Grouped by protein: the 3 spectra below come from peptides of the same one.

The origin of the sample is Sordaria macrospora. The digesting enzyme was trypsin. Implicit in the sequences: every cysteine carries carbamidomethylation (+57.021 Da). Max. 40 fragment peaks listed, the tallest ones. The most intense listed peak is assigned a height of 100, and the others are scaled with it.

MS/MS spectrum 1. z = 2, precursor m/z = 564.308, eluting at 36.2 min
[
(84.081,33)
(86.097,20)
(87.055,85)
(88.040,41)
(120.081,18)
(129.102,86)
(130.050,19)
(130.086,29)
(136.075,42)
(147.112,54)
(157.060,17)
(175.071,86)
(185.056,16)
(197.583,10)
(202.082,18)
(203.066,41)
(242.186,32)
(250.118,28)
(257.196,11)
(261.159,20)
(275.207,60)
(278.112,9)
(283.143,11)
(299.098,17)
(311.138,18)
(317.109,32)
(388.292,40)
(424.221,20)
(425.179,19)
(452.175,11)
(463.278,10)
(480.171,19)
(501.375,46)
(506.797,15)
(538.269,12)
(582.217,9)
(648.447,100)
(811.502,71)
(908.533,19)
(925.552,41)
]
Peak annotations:
ion	m/z
y5	648.447
y1-H2O	129.102
a2	175.071
imm(N)	87.055
y6	811.502
y2	275.207
y1	147.112
y4	501.375
imm(Y)	136.075
y7	925.552
b2	203.066
a1	88.040
y3	388.292
imm(K-NH3)	84.081
LK internal	242.186
b3	317.109
y1-NH3	130.086
NY-CO internal	250.118
imm(L/I)	86.097
YFL internal	424.221
FL internal	261.159
b4	480.171
NYF internal	425.179
SN internal	202.082
YF internal	311.138
imm(F)	120.081
b3-H2O	299.098
b2-H2O	185.056
y8 2+	506.797
NYFL internal	538.269
YF-CO internal	283.143
y2-H2O	257.196
a4	452.175
y7 2+	463.278
NY internal	278.112
Best candidate: DSNYFLLKK
Confidence: 0.99

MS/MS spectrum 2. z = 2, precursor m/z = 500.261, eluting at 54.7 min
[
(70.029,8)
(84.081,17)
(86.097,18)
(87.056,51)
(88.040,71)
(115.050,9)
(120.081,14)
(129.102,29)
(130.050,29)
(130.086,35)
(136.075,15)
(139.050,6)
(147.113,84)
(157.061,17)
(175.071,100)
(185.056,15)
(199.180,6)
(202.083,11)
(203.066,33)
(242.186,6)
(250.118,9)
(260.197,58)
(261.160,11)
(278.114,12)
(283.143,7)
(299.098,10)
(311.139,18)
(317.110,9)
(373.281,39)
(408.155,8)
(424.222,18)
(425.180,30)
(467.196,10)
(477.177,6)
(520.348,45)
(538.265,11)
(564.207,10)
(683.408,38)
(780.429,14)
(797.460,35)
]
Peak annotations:
ion	m/z
a2	175.071
y1	147.113
a1	88.040
y2	260.197
imm(N)	87.056
y4	520.348
y3	373.281
y5	683.408
y1-NH3	130.086
y6	797.460
b2	203.066
NYF internal	425.180
y1-H2O	129.102
YF internal	311.139
YFL internal	424.222
imm(L/I)	86.097
imm(K-NH3)	84.081
b2-H2O	185.056
imm(Y)	136.075
imm(F)	120.081
y6-NH3	780.429
NY internal	278.114
NYFL internal	538.265
FL internal	261.160
SN internal	202.083
b3-H2O	299.098
NY-CO internal	250.118
b3	317.110
YF-CO internal	283.143
y2-H2O	242.186
Best candidate: DSNYFLLK
Confidence: 0.99

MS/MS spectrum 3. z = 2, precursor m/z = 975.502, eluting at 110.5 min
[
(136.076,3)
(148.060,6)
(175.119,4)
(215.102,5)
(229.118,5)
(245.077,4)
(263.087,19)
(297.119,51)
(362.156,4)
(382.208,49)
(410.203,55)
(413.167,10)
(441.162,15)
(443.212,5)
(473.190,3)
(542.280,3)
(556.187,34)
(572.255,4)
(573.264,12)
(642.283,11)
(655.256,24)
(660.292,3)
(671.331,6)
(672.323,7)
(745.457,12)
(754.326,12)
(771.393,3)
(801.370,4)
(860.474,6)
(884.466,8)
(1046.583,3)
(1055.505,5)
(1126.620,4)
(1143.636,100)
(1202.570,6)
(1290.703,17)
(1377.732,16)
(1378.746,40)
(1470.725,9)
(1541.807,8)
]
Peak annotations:
ion	m/z
y11	1143.636
b4	410.203
b3	297.119
a4	382.208
y12	1290.703
y13	1377.732
b5	573.264
y7	745.457
b6-H2O	642.283
y16 2+	884.466
y8	860.474
VD internal	215.102
y11-NH3	1126.620
y1	175.119
y10	1046.583
imm(Y)	136.076
b6	660.292
Best candidate: [Gln->pyro-Glu]-QANLYSFPSVDTLATALR
Confidence: 0.99

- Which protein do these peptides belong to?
  6-phosphogluconolactonase (SMACR_00174, A0A8S8ZIU3).

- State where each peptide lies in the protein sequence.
  QANLYSFPSVDTLATALR (4-21), DSNYFLLK (87-94), DSNYFLLKK (87-95).

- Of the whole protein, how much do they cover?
  In residues: 27 of 261, or 10%.